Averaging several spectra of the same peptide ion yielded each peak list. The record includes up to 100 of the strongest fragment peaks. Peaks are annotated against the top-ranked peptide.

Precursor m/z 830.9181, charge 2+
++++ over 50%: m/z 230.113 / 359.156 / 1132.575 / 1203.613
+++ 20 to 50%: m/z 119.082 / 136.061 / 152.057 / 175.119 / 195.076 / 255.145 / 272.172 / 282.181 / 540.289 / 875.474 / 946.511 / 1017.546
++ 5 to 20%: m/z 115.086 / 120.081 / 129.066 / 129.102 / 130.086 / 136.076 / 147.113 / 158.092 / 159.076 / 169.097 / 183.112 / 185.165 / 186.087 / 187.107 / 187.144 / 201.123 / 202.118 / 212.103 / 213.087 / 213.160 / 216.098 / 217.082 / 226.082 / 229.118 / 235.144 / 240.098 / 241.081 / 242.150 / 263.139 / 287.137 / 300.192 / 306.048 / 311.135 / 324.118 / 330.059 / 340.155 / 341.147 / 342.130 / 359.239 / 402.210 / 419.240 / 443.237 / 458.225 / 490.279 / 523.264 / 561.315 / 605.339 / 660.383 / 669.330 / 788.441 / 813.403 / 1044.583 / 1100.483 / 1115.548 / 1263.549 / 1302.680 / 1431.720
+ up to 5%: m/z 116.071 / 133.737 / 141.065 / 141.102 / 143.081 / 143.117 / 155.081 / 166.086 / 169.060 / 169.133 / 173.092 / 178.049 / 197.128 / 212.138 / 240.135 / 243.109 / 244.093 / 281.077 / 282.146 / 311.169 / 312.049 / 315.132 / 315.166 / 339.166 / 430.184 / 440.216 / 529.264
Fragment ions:
- 175.119: y1 +R
- 272.172: y2 +P
- 419.240: y3 +F
- 490.279: y4 +A
- 561.315: y5 +A
- 660.383: y6 +V
- 788.441: y7 +Q
- 875.474: y8 +S
- 946.511: y9 +A
- 1017.546: y10 +A
- 1132.575: y11 +N(deam)
- 1203.613: y12 +A
- 1302.680: y13 +V
- 1431.720: y14 +E
- 230.113: b2 +TQ
- 359.156: b3 +E
- 458.225: b4 +V
- 529.264: b5 +A
- 158.092: y1-NH3
- 255.145: y2-NH3
- 402.210: y3-NH3
- 1115.548: y11-NH3
- 212.103: b2-H2O
- 213.087: b2-NH3
- 341.147: b3-H2O
- 342.130: b3-NH3
- 440.216: b4-H2O
- 202.118: a2
- 115.086: internal-AA-CO
- 141.065: internal-AS-H2O
- 143.081: internal-AA
- 159.076: internal-AS
- 201.123: internal-EV-CO
- 216.098: internal-SQ
- 229.118: internal-EV
- 242.150: internal-VAA
- 287.137: internal-ASQ
- 315.166: internal-SQV
- 120.081: Imm-F
Interpretation: TQEVAN(deam)AASQVAAFPR
ID confidence: confident, 99%
Elemental formula: C71H113N21O25 | Cleavages seen: 14 of 15 | Protein match: Cytidylate kinase (cmk, P0A6I0) | Taxon: Escherichia coli

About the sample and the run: Material from Escherichia coli was analysed. Precursors were fragmented using HCD.